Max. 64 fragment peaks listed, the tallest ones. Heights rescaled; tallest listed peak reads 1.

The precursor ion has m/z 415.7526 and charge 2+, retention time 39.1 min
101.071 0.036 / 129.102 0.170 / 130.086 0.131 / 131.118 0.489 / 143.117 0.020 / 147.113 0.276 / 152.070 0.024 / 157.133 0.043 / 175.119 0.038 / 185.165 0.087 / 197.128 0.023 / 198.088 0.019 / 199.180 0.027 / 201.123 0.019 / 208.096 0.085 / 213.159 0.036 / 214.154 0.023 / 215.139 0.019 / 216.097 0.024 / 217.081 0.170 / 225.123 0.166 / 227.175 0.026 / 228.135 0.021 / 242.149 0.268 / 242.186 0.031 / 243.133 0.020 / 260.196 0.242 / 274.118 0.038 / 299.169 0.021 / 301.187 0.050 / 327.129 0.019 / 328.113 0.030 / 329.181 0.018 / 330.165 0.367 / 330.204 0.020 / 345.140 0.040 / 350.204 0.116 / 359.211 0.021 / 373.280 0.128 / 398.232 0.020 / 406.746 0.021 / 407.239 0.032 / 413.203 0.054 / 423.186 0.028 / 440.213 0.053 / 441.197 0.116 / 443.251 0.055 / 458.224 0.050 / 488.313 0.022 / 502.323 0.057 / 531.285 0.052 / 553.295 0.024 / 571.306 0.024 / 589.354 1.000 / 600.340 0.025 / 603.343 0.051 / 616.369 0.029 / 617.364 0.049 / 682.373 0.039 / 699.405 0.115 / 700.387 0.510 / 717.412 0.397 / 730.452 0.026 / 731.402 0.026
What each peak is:
m/z 147.113: y(1) +K
m/z 260.196: y(2) +L
m/z 373.280: y(3) +L
m/z 502.323: y(4) +E
m/z 589.354: y(5) +S
m/z 717.412: y(6) +Q
m/z 359.211: y(6)^2
m/z 242.149: b(2) +LQ
m/z 329.181: b(3) +S
m/z 458.224: b(4) +E
m/z 571.306: b(5) +L
m/z 129.102: y(1)-H2O
m/z 130.086: y(1)-NH3
m/z 242.186: y(2)-H2O
m/z 699.405: y(6)-H2O
m/z 700.387: y(6)-NH3
m/z 350.204: y(6)-H2O^2
m/z 225.123: b(2)-NH3
m/z 440.213: b(4)-H2O
m/z 441.197: b(4)-NH3
m/z 553.295: b(5)-H2O
m/z 214.154: a(2)
m/z 301.187: a(3)
m/z 406.746: parent-H2O^2
m/z 407.239: parent-NH3^2
m/z 198.088: int(QS-H2O)
m/z 199.180: int(LL-CO)
m/z 215.139: int(EL-CO)
m/z 216.097: int(QS)
m/z 217.081: int(SE)
m/z 227.175: int(LL)
m/z 243.133: int(EL)
m/z 327.129: int(QSE-H2O)
m/z 330.165: int(SEL)
m/z 345.140: int(QSE)
m/z 443.251: int(SELL)
m/z 101.071: immonium Q
Matches:
#1 LQSELLK (99%)
Mods: none
Molecular formula: C37H67N9O12
Theoretical neutral mass: 829.4909 Da
Error: -0.3 ppm
Explained intensity: 77%
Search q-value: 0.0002
Order taken from the database: none

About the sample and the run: Material from Marchantia polymorpha was analysed. The sample: run type: fraction series; material: thallus with rhizoids; pooled conditions: Tak-1, Tak-2, Mpfer-1, Mpmri-1; extract: strong cation exchange fractionation; fraction: SCX fraction 6. Digestion: trypsin. Spectra from Q Exactive Plus, fragmentation method HCD.